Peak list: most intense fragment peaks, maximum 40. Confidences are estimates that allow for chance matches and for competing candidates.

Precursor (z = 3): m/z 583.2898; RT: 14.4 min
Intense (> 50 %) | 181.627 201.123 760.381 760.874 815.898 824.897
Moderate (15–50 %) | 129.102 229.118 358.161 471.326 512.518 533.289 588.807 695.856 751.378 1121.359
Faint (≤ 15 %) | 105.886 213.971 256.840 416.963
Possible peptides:
  VEEVDEEKEKEEKK: 0.90
Modifications: none
Formula: C73H122N18O31
Theoretical neutral mass: 1746.8523 Da
Share of listed intensity explained: 69%
Bond coverage: 5 of 13
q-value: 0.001
Observed mass: 1746.848 Da
Order not fixed by the main ion series: V4-D5, E6-K10, E11-K14
Assigned peaks: 533.289 [y4], 588.807 [y9(2+)], 695.856 [y11(2+)], 760.381 [y12(2+)], 824.897 [y13(2+)], 229.118 [b2], 358.161 [b3], 129.102 [y1-H2O], 751.378 [y12-H2O(2+)], 815.898 [y13-H2O(2+)], 201.123 [a2]

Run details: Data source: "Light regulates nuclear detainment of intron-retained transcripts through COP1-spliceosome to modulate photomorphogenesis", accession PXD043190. The sample was sourced from Arabidopsis thaliana. Conditions of this sample: genotype: DCS2 overexpression (YFP tag); treatment: immunoprecipitation bait DCS2 (YFP tag). For digestion, trypsin was used. Data were collected with HCD fragmentation on Orbitrap Fusion.